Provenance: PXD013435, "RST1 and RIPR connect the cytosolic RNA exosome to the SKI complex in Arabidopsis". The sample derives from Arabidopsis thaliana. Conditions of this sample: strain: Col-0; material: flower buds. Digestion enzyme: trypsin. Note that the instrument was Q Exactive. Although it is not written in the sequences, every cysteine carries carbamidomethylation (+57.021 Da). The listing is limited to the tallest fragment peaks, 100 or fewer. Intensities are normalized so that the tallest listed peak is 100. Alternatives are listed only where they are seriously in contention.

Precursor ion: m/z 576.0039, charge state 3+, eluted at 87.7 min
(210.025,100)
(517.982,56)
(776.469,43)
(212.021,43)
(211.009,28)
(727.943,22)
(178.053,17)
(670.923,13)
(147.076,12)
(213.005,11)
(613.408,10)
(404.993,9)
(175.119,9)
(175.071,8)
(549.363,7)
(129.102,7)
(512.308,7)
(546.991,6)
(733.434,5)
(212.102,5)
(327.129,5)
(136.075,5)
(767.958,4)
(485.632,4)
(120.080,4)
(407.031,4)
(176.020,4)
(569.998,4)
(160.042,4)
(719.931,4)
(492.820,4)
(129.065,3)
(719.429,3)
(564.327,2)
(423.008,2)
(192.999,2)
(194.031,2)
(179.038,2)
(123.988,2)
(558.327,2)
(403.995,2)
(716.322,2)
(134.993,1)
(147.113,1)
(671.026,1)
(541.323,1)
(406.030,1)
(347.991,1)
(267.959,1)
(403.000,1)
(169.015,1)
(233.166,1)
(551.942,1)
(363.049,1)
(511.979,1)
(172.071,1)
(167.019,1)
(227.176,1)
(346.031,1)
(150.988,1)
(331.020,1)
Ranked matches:
  SSPNDKLLLVQSLRR (99%)
Elemental formula: C74H132N24O23; Bonds covered: 8 of 14; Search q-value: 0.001
Peak assignments:
- y1, 175.119
- y8(2+), 492.820
- y9(2+), 549.363
- y10(2+), 613.408
- y11(2+), 670.923
- y12(2+), 727.943
- y12(3+), 485.632
- y13(2+), 776.469
- y13(3+), 517.982
- y14(3+), 546.991
- b2, 175.071
- y12-17(2+), 719.429
- y13-17(2+), 767.958
- a2, 147.076
- p-18(3+), 569.998
- internal PND, 327.129
- y12-17(2+) 13C, 719.931